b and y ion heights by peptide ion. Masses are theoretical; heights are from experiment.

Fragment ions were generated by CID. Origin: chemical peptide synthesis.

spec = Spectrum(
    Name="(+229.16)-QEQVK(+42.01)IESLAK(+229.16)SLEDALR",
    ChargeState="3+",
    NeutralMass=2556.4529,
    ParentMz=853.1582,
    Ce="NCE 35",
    peakList={1844.069: (1, "y14"), 1560.879: (1, "y12"), 1431.837: (2, "y11"), 1397.784: (2, "b10"), 1344.805: (1, "y10"), 1326.747: (1, "b9"), 1231.721: (7, "y9"), 1213.663: (2, "b8"), 1192.178: (17, "b17++"), 1160.684: (5, "y8"), 1135.636: (17, "b16++"), 1126.631: (12, "b7"), 1100.623: (35, "y17++"), 1100.117: (100, "b15++"), 1042.604: (23, "b14++"), 1036.102: (14, "y16++"), 997.588: (8, "b6"), 978.083: (11, "b13++"), 972.072: (7, "y15++"), 922.538: (15, "y14++"), 921.540: (14, "b12++"), 884.504: (16, "b5"), 878.024: (12, "b11++"), 837.485: (12, "y13++"), 803.426: (16, "y7"), 780.943: (9, "y12++"), 716.394: (27, "y6"), 714.398: (14, "b4"), 699.396: (3, "b10++"), 672.906: (3, "y10++"), 663.877: (2, "b9++"), 616.364: (7, "y9++"), 615.330: (11, "b3"), 607.335: (2, "b8++"), 603.310: (4, "y5"), 580.845: (3, "y8++"), 563.819: (1, "b7++"), 499.298: (2, "b6++"), 487.271: (8, "b2"), 474.267: (7, "y4"), 442.756: (3, "b5++"), 359.240: (23, "y3"), 358.229: (6, "b1"), 288.203: (2, "y2")}
)

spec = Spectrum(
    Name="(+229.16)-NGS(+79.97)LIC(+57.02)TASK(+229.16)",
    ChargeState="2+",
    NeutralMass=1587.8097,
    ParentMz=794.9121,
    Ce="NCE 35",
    peakList={1245.611: (6, "y9"), 1213.549: (9, "b9"), 1188.590: (6, "y8"), 1126.516: (4, "b8"), 1055.479: (6, "b7"), 1021.591: (100, "y7"), 954.432: (10, "b6"), 908.507: (56, "y6"), 795.423: (1, "y5"), 681.317: (7, "b4"), 635.393: (31, "y4"), 623.309: (9, "y9++"), 594.798: (4, "y8++"), 568.233: (12, "b3"), 534.345: (36, "y3"), 511.299: (19, "y7++"), 463.308: (27, "y2"), 401.235: (19, "b2"), 398.215: (1, "y5++"), 376.276: (63, "y1"), 344.213: (18, "b1")}
)

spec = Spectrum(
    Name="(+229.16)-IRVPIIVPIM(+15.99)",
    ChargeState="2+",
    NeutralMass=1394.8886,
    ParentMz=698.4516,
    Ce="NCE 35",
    peakList={1230.850: (4, "b9"), 1020.713: (100, "b7"), 921.645: (14, "b6"), 808.561: (4, "b5"), 615.929: (29, "b9++"), 598.424: (2, "b3"), 559.387: (15, "b8++"), 510.860: (22, "b7++"), 499.355: (1, "b2"), 475.258: (6, "y4"), 461.326: (6, "b6++"), 376.190: (34, "y3"), 279.137: (3, "y2")}
)

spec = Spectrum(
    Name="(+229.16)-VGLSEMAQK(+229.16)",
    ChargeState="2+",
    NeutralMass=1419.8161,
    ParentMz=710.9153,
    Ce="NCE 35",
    peakList={1092.592: (100, "y8"), 1045.555: (30, "b8"), 1035.571: (19, "y7"), 922.487: (68, "y6"), 917.496: (30, "b7"), 846.459: (30, "b6"), 835.455: (25, "y5"), 715.419: (19, "b5"), 706.412: (12, "y4"), 586.376: (27, "b4"), 575.371: (36, "y3"), 504.334: (36, "y2"), 499.344: (44, "b3"), 386.260: (30, "b2"), 376.276: (40, "y1"), 329.239: (32, "b1")}
)